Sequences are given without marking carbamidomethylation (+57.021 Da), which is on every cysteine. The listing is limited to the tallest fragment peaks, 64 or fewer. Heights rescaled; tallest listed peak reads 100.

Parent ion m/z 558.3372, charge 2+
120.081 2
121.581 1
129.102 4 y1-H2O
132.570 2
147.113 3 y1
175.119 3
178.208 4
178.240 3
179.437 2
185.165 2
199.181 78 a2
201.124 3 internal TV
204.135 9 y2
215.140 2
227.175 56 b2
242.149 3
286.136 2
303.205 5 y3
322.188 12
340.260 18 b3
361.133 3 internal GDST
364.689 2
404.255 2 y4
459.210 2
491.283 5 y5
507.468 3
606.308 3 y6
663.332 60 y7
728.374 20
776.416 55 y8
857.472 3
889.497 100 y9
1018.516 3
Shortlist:
* LILIGDSTVGK - secure
Elemental formula: C50H90N12O16 | Error: +0.1 ppm | Explained intensity: 85% | Backbone bonds with an ion: 9 of 10 | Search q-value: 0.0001 | Measured neutral mass: 1114.660 Da | Residues the ladder does not order: none

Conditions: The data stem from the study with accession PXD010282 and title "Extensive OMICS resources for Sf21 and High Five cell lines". Organisms in this study: Spodoptera frugiperda and Trichoplusia ni. Conditions of this sample: strain: High Five; material: cells; extract: tryptic peptides, high pH reversed-phase prefractionated; method: MaxQuant Andromeda peak list, HCD FTMS. Proteolysis: trypsin. Processing: isotope clusters collapsed and converted to charge 1; other peaks left as measured.